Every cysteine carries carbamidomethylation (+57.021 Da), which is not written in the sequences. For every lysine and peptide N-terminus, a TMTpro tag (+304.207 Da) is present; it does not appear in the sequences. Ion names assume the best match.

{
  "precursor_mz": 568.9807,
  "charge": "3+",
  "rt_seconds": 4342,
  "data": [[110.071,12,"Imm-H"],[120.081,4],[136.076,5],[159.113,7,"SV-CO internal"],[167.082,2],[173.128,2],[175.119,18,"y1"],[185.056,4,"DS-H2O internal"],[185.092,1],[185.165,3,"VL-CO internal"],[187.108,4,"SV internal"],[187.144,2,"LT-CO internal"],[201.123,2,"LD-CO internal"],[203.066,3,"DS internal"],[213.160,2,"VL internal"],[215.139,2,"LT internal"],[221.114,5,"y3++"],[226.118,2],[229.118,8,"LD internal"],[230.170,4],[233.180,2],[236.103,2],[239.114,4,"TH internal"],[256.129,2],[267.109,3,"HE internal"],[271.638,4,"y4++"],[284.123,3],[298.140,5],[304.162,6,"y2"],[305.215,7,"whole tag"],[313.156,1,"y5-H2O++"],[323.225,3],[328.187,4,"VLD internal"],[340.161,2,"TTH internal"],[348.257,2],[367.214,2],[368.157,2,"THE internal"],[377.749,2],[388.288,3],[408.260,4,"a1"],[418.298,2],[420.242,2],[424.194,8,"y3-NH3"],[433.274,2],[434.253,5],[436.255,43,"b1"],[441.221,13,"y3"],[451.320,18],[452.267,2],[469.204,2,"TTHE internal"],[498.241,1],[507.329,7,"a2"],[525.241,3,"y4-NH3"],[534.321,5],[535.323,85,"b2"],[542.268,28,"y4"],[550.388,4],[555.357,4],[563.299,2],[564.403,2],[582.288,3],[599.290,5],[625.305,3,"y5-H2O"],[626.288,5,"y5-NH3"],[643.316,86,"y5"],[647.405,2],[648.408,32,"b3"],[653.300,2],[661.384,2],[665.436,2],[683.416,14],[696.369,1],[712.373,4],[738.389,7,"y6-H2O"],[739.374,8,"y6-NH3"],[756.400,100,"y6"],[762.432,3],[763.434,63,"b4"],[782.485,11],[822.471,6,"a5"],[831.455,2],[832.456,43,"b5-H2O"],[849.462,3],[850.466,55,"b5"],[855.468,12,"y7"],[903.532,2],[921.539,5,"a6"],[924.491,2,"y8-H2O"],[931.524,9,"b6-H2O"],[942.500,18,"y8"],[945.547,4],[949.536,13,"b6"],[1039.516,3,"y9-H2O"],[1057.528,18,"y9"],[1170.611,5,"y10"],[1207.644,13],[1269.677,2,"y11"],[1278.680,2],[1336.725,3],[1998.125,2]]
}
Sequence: MVLDSVLTTHER
Confidence: 99%
Alternatives: none in contention
Elemental formula: C67[13C]7H126N18[15N]2O23S
Precursor error: +0.1 ppm
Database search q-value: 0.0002
Protein: Mitochondrial ribosomal protein L48 (Mrpl48, A0ABK0LPD6)
Protein positions: 296-307
Protein's organism: Rattus norvegicus
Precursor neutral mass: 1703.920 Da

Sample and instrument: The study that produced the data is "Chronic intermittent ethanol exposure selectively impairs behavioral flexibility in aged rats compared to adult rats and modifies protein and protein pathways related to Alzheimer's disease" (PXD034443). Organism: Rattus norvegicus. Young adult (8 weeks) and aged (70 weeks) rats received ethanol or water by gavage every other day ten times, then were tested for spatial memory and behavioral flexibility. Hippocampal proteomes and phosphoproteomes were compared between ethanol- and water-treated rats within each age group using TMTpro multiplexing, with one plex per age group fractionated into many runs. Conditions of this sample: material: hippocampus; time: young adult (8 weeks old at start); tmt mix: ethanol gavage and water gavage rats; fraction: 6. enzyme=trypsin. Instrument for these spectra: Q Exactive HF.